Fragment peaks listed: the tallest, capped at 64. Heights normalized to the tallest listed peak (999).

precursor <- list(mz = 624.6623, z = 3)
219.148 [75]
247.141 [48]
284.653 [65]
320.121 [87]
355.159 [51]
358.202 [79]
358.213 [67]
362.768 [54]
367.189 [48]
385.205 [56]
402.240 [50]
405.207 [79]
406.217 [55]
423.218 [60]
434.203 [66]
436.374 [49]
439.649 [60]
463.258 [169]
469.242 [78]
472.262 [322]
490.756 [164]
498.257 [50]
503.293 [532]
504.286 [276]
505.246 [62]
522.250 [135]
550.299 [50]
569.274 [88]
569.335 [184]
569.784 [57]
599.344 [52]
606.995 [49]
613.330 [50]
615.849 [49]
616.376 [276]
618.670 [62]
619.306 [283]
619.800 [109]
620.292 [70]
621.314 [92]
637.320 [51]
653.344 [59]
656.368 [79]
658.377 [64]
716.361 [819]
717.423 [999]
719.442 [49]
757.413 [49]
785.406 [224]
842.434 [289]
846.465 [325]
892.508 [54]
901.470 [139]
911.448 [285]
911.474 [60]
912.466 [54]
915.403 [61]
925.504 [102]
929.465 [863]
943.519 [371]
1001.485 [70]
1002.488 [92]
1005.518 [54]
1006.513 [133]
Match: [Carbamidomethyl]-LRLESEGSPETLTNLR
Probability: 50%
Competing matches: LRLE[Carbamidomethyl]SEGSPETLTNLR 5%
Same sequence; the site is what is uncertain.
Precursor neutral mass: 1870.965 Da
Ions assigned (top candidate):
503.293: y4
616.376: y5
717.423: y6
846.465: y7
943.519: y8
472.262: y8++
569.335: b4
656.368: b5
785.406: b6
842.434: b7
929.465: b8
599.344: y5-NH3
925.504: y8-H2O
463.258: y8-H2O++
911.448: b8-H2O
505.246: b9-NH3++
569.274: b10-H2O++
619.800: b11-H2O++
620.292: b11-NH3++
757.413: a6
901.470: a8

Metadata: Organism: Homo sapiens. Peptides were produced with trypsin as the protease.